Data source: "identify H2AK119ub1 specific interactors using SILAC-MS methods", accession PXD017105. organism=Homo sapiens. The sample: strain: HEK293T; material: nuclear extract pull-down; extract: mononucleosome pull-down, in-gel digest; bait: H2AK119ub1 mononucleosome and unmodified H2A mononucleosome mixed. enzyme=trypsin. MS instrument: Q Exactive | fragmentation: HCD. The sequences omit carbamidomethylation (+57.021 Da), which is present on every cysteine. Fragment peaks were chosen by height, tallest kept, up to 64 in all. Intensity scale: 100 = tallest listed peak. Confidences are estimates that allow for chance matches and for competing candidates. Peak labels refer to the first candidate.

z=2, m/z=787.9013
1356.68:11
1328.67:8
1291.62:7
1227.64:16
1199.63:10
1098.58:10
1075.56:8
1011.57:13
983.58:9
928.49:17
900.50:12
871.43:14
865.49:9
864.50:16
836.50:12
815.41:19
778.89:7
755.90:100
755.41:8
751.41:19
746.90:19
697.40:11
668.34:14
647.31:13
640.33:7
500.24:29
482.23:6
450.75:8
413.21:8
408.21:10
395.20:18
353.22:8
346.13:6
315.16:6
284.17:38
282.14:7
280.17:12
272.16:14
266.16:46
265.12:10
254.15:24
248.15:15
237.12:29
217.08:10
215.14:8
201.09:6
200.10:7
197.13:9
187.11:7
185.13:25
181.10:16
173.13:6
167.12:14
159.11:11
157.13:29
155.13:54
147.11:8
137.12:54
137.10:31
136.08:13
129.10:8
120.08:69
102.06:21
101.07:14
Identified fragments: 155.13 (y_1) | 284.17 (y_2) | 413.21 (y_3) | 500.24 (y_4) | 647.31 (y_5) | 668.34 (b_6) | 815.41 (b_7) | 408.21 (b_7²⁺) | 928.49 (b_8) | 1075.56 (b_9) | 1291.62 (b_11) | 137.12 (y_1-H2O) | 266.16 (y_2-H2O) | 395.20 (y_3-H2O) | 482.23 (y_4-H2O) | 751.41 (b_7-CH4SO) | 1227.64 (b_11-CH4SO) | 1356.68 (b_12-CH4SO) | 900.50 (a_8) | 755.90 (p-CH4SO²⁺) | 778.89 (p-H2O²⁺) | 102.06 (imm. E) | 120.08 (imm. F)
Best hit: R[Label:13C(6)15N(4)]PVSAM[Oxidation]FIFSEEK[Label:13C(6)15N(2)]
Match probability: 90%
Alternatives: R[Label:13C(6)15N(4)]P[Oxidation]VSAMFIFSEEK[Label:13C(6)15N(2)] (confidence 10%)
The fragments leave the site open.
Modified residues: a heavy SILAC label on R1, oxidation on M6 and a heavy SILAC label on K13; Backbone bonds with an ion: 7 of 12; Organism: Homo sapiens; Measured neutral mass: 1573.788 Da; Order not fixed by the main ion series: R1-M6